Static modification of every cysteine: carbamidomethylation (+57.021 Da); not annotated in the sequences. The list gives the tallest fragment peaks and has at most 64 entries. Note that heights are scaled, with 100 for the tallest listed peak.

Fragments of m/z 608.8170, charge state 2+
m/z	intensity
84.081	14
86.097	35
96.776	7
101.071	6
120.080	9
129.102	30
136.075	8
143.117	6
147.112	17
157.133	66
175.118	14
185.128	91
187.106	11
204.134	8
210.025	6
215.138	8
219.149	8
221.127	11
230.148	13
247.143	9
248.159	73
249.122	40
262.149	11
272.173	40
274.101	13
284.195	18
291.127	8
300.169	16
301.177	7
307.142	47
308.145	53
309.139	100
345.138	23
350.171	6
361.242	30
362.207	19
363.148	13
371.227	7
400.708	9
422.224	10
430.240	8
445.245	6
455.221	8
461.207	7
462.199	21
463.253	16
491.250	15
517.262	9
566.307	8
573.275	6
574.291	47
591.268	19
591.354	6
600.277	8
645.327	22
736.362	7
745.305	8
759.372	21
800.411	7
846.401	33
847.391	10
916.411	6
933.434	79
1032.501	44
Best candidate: AIVSSNAGSSAPR, near certain
Formula: C49H85N17O19 | Backbone bonds with an ion: 9 of 12 | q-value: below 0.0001 | Neutral mass: 1215.619 Da | Stretches of unproven order: A1-I2, G8-S9, S10-A11
Interpreted peaks:
84.081	14	n/a
86.097	35	imm L/I
96.776	7	n/a
101.071	6	n/a
120.080	9	n/a
129.102	30	n/a
136.075	8	n/a
143.117	6	n/a
147.112	17	n/a
157.133	66	a(2)
175.118	14	y(1)
185.128	91	b(2)
187.106	11	n/a
204.134	8	n/a
210.025	6	n/a
215.138	8	n/a
219.149	8	n/a
221.127	11	n/a
230.148	13	n/a
247.143	9	n/a
248.159	73	n/a
249.122	40	n/a
262.149	11	n/a
272.173	40	y(2)
274.101	13	n/a
284.195	18	b(3)
291.127	8	n/a
300.169	16	n/a
301.177	7	n/a
307.142	47	n/a
308.145	53	n/a
309.139	100	n/a
345.138	23	n/a
350.171	6	n/a
361.242	30	n/a
362.207	19	n/a
363.148	13	n/a
371.227	7	b(4)
400.708	9	n/a
422.224	10	n/a
430.240	8	y(4)
445.245	6	n/a
455.221	8	n/a
461.207	7	n/a
462.199	21	n/a
463.253	16	n/a
491.250	15	n/a
517.262	9	n/a
566.307	8	n/a
573.275	6	n/a
574.291	47	y(6)
591.268	19	n/a
591.354	6	n/a
600.277	8	n/a
645.327	22	y(7)
736.362	7	n/a
745.305	8	n/a
759.372	21	y(8)
800.411	7	n/a
846.401	33	y(9)
847.391	10	n/a
916.411	6	y(10)-NH3
933.434	79	y(10)
1032.501	44	y(11)

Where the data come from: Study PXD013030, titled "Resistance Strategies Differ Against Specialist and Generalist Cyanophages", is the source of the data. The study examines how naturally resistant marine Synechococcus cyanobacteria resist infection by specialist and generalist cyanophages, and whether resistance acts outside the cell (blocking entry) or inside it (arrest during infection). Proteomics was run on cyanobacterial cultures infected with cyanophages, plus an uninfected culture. Proteins extracted in 2% SDC with sonication, reduced, alkylated and digested twice with trypsin, desalted on C18 tips; label-free reverse-phase nanoLC (180 min gradient) on a Q Exactive Plus, positive mode, top-10 HCD. Recorded for this sample: organism: Synechococcus; treatment: cyanophage infection. Digestion enzyme: trypsin. Which fragmentation method? HCD.